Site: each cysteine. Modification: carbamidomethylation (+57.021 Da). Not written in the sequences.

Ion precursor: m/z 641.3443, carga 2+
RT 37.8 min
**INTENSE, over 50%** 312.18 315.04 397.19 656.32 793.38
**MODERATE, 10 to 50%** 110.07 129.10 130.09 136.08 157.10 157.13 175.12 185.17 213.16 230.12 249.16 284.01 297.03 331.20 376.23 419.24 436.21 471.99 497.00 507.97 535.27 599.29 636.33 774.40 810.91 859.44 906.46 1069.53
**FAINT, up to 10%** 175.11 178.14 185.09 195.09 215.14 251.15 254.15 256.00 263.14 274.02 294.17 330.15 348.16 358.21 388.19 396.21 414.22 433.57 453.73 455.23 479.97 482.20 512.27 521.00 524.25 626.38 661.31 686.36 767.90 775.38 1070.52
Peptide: IVYLHGSAEHR (confident)
Molecular formula: C57H88N18O16 | Monoisotopic mass: 1280.6626 Da | Backbone bonds with an ion: 8 of 10 | Measured neutral mass: 1280.674 Da | Residues the ladder does not order: I1-V2, A8-E9
Ion assignments: {"175.12": "y1", "312.18": "y2", "512.27": "y4", "599.29": "y5", "656.32": "y6", "793.38": "y7", "397.19": "y7++", "906.46": "y8", "453.73": "y8++", "1069.53": "y9", "535.27": "y9++", "213.16": "b2", "376.23": "b3", "626.38": "b5", "294.17": "y2-H2O", "775.38": "y7-H2O", "388.19": "y7-H2O++", "358.21": "b3-H2O", "185.17": "a2", "195.09": "internal HG", "251.15": "internal LH", "263.14": "internal VY", "414.22": "internal YLH", "110.07": "imm. H", "136.08": "imm. Y"}

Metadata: Taxonomy: Homo sapiens. Ion dissociation was performed by HCD.